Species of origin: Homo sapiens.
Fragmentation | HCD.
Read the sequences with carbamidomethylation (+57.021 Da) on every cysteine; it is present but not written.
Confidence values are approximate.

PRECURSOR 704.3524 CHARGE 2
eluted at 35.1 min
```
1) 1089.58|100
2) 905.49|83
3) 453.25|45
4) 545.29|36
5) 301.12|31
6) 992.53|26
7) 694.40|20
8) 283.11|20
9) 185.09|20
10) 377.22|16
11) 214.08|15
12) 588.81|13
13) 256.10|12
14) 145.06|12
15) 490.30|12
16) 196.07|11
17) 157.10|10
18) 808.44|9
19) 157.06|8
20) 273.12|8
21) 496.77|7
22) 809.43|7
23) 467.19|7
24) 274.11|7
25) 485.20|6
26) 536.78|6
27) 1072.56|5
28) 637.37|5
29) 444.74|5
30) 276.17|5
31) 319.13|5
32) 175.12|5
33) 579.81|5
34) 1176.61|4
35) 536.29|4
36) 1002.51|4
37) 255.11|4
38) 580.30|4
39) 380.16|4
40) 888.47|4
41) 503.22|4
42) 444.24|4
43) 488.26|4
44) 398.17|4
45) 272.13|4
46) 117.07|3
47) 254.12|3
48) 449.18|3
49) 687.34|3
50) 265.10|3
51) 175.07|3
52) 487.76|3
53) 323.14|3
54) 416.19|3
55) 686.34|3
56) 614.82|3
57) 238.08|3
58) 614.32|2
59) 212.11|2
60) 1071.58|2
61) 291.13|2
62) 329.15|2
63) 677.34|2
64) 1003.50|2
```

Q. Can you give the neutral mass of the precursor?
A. From (m/z − 1.00728) × 2 we get 1406.690 Da.

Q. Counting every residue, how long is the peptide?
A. Its length is 14 residues.

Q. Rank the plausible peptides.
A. GSSSPSPNGFITTR [0.99]

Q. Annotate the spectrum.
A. {"a2": 117.07, "b2": 145.06, "internal-SS-H2O": 157.06, "internal-SP-CO": 157.10, "internal-SS": 175.07, "y1": 175.12, "internal-SP": 185.09, "internal-PN": 212.11, "b3-H2O": 214.08, "internal-SSP-H2O": 254.12, "internal-SSP": 272.13, "y2": 276.17, "a4": 291.13, "b4-H2O": 301.12, "b4": 319.13, "y3": 377.22, "b5-H2O": 398.17, "y8-H2O(2+)": 444.24, "y8-NH3(2+)": 444.74, "y8(2+)": 453.25, "b6-H2O": 485.20, "y9-H2O(2+)": 487.76, "y9-NH3(2+)": 488.26, "y4": 490.30, "y9(2+)": 496.77, "b6": 503.22, "y10-H2O(2+)": 536.29, "y10-NH3(2+)": 536.78, "y10(2+)": 545.29, "y11-H2O(2+)": 579.81, "y11-NH3(2+)": 580.30, "y11(2+)": 588.81, "y5": 637.37, "y6": 694.40, "y7": 808.44, "y8-NH3": 888.47, "y8": 905.49, "y9": 992.53, "y10-H2O": 1071.58, "y10-NH3": 1072.56, "y10": 1089.58, "y11": 1176.61}

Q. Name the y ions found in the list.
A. y1, y2, y3, y4, y5, y6, y7, y8, y9, y10 and y11.

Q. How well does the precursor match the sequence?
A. Theoretical m/z = 704.3468, thus error = +8.0 ppm.

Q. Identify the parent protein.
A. C-type lectin domain family 5 member A (CLEC5A, Q9NY25), residues 52 to 65.

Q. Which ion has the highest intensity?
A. m/z 1089.58 is identified as y10, representing the last 10 residues (PSPNGFITTR), charge 1+.